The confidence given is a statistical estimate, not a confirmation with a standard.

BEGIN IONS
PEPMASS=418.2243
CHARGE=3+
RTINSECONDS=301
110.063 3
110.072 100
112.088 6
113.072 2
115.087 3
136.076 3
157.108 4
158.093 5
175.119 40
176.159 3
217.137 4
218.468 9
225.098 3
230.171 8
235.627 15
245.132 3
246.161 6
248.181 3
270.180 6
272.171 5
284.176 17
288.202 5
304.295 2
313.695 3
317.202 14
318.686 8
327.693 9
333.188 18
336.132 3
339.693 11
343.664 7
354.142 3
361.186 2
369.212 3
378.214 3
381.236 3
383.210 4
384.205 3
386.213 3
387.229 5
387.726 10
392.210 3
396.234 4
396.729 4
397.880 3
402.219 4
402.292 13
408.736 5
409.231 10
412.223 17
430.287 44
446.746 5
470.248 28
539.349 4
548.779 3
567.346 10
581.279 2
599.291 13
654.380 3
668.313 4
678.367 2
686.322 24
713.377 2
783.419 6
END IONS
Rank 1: [TMT6plex]-SIHSEHSAR
Conf.: 0.99
Modifications: a TMT 6/10/11-plex tag on the N-terminus; Calculated mass: 1251.6523 Da; Explained intensity: 75%; Measured neutral mass: 1251.651 Da
Fragment matches: y1 (175.12); y3 (333.19); y4 (470.25); y4++ (235.63); y5 (599.29); y6 (686.32); y6++ (343.66); b1 (317.20); b2 (430.29); b3 (567.35); b3++ (284.18); b4 (654.38); b4++ (327.69); b5 (783.42); b5++ (392.21); y1-H2O (157.11); y1-NH3 (158.09); y5-H2O (581.28); y6-H2O (668.31); b4-H2O++ (318.69); b5-H2O++ (383.21); a2 (402.29); a3 (539.35); prec-H2O+++ (412.22); internal HS (225.10); internal HSE-H2O (336.13); internal HSE (354.14); H immonium (110.07); R-NH3 immonium (112.09); whole tag (230.17)

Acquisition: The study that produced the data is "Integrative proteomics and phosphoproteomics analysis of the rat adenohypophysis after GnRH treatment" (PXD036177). The sample was sourced from Rattus norvegicus. Recorded for this sample: material: adenohypophysis; multiplexed conditions: negative control and GnRH (gonadorelin) treated. The protein sample was treated with trypsin for digestion. For these measurements the instrument was Q Exactive HF and fragmentation was done by HCD.